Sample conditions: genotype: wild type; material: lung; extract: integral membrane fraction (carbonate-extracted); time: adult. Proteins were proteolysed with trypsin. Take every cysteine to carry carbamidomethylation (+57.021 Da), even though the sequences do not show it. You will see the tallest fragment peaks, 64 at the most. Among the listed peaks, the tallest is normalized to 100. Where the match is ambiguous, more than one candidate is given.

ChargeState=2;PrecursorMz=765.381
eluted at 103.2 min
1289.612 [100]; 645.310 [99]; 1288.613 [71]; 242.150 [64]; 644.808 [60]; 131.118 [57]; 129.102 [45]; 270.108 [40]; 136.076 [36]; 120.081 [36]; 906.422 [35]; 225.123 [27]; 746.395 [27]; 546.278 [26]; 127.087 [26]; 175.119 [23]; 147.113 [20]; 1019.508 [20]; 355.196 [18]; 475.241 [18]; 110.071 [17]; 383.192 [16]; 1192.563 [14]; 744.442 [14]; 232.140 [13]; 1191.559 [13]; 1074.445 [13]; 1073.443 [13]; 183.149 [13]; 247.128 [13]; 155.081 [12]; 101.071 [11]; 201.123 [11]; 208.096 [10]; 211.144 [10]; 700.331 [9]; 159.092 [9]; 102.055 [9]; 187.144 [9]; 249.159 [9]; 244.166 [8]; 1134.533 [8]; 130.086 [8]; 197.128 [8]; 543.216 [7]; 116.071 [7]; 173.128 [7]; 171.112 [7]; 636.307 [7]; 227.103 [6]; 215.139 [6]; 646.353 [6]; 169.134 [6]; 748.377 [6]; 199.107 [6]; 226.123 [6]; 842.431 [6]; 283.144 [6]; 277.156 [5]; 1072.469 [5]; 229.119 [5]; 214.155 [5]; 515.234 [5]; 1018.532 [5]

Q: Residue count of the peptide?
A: Number of residues: 14.

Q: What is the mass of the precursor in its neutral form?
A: 1528.747 Da, where the mass equals 2 times (m/z − 1.00728).

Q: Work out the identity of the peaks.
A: 1289.612 is y12 iso1, 1288.613 is y12, 242.150 is b2, 644.808 is y12++, 270.108 is internal-PGD, 906.422 is y8, 225.123 is b2-NH3, 746.395 is y7, 546.278 is y5, 175.119 is y1, 1019.508 is y9, 475.241 is y4, 383.192 is internal-PGDL, 1192.563 is y11 iso1, 232.140 is y2, 1191.559 is y11, 101.071 is Imm-Q, 700.331 is y13-NH3++, 159.092 is Imm-W, 1134.533 is y10, 214.155 is a2

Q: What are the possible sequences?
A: LQPGDLCTVAGWGR, probability 0.99

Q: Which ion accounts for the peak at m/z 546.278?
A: It is y5 at m/z 546.278: the last 5 residues (AGWGR), charge 1+.